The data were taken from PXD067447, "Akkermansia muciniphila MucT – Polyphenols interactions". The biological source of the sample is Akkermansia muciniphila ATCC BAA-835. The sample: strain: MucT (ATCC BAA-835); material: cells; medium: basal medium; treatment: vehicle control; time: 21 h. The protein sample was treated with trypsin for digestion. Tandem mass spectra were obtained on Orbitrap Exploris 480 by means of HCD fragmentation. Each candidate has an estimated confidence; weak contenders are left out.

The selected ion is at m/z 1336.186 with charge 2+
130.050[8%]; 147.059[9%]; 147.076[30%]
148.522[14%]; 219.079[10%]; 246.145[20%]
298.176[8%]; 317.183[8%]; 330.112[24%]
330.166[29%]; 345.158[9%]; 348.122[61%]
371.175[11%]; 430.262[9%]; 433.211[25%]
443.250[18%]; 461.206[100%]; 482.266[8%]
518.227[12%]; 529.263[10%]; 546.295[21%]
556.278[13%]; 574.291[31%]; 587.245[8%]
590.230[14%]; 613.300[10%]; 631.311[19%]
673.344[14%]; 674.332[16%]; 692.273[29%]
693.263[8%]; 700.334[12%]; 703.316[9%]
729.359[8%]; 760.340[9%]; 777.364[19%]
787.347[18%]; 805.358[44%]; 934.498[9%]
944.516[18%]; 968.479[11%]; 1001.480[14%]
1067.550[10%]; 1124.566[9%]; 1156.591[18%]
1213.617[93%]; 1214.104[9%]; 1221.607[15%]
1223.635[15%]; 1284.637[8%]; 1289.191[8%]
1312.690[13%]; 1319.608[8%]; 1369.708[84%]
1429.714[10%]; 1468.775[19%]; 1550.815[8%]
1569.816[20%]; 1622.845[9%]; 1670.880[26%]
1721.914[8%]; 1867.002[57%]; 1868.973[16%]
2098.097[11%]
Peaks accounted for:
y1	147.076
y2	246.145
y3	317.183
y4	430.262
y8	944.516
y10	1156.591
y11	1213.617
y12	1312.690
y13	1369.708
y14	1468.775
y15	1569.816
y16	1670.880
y18	1867.002
b2	219.079
b3	348.122
b4	461.206
b5	574.291
b6	631.311
b7	805.358
b9	1001.480
y1-NH3	130.050
b3-H2O	330.112
b5-H2O	556.278
b6-H2O	613.300
b7-H2O	787.347
b12-H2O	1284.637
a4	433.211
a5	546.295
a7	777.364
PVT internal	298.176
SEL internal	330.166
IGC(+71.04) internal	345.158
C(+71.04)PV internal	371.175
SELI internal	443.250
Proposed peptide: MSELIGC(+71.04)PVTTVGVGPDREQTIAVQ
How sure: 90%
Formula: C113H191N31O39S2 | Matched intensity: 73% | Backbone bonds with an ion: 18 of 24 | Protein match: Adenylosuccinate synthetase (purA, B2UPQ6) | Protein positions: 399-423 | Observed mass: 2670.357 Da